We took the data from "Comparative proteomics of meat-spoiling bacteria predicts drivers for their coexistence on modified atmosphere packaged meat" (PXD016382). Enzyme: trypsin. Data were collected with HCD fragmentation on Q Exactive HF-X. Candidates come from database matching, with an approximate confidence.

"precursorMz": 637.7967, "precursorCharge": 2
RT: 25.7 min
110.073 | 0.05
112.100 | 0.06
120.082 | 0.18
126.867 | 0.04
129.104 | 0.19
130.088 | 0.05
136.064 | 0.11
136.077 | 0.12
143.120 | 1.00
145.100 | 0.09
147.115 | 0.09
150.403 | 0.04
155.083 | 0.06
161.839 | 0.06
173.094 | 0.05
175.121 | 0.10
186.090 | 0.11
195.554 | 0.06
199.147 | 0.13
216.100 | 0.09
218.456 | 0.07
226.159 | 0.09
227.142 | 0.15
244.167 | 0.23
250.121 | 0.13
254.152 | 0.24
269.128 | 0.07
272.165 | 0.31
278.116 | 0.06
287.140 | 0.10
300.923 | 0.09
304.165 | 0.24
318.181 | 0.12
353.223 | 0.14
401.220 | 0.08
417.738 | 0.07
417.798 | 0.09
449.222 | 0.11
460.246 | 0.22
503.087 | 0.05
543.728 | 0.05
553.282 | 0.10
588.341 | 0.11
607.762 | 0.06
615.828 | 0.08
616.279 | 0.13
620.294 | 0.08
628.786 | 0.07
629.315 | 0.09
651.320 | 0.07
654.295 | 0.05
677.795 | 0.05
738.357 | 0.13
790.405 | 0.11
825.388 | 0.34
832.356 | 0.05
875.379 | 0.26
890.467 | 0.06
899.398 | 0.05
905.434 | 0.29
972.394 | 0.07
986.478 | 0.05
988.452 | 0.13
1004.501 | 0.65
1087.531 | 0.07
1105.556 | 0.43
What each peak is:
129.104 y1-H2O
130.088 y1-NH3
136.077 immonium Y
145.100 a2
147.115 y1
155.083 b2-H2O
173.094 b2
269.128 b3-H2O
287.140 b3
449.222 y3
628.786 precursor-H2O²⁺
651.320 y5
738.357 y6
825.388 y7
988.452 y8
Possible peptides:
1. ATNYSSTTM(cam)NK (confidence 0.60)
Observed mass: 1273.579 Da